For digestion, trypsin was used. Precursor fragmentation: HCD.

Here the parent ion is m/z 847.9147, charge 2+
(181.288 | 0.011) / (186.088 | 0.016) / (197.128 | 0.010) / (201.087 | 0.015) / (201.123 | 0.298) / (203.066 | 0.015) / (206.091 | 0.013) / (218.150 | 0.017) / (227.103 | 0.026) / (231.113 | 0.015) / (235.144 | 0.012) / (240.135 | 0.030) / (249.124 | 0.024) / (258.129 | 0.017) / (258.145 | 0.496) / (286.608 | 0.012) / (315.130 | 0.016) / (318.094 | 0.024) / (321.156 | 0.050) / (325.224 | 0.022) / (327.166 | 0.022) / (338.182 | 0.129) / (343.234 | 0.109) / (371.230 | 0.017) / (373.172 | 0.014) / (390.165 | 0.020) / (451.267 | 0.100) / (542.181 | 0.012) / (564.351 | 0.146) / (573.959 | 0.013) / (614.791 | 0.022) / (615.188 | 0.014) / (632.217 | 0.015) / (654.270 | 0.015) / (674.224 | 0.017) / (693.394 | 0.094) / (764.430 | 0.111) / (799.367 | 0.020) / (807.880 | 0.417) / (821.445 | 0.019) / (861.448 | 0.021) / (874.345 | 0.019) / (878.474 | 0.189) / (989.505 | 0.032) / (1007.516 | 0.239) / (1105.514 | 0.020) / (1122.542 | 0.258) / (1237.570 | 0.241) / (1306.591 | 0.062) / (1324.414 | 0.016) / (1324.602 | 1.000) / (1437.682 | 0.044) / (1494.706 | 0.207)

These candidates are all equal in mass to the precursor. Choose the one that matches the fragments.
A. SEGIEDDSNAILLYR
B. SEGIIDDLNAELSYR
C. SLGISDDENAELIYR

C fits best. Matched b and y ions stand at 3 for A, 1 for B and 15 for C.

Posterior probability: 0.99
Peak annotations:
- y2, 338.182
- y3, 451.267
- y4, 564.351
- y5, 693.394
- y6, 764.430
- y7, 878.474
- y8, 1007.516
- y9, 1122.542
- y10, 1237.570
- y11, 1324.602
- y12, 1437.682
- y13, 1494.706
- b2, 201.123
- b3, 258.145
- b4, 371.230
- y2-NH3, 321.156
- y7-NH3, 861.448
- y8-H2O, 989.505
- y9-NH3, 1105.514
- y11-H2O, 1306.591
- b3-H2O, 240.135
- a4, 343.234
- internal NA, 186.088
- internal AE, 201.087
- internal SD, 203.066
- internal ENA, 315.130
- internal SDD, 318.094
- internal GISD, 373.172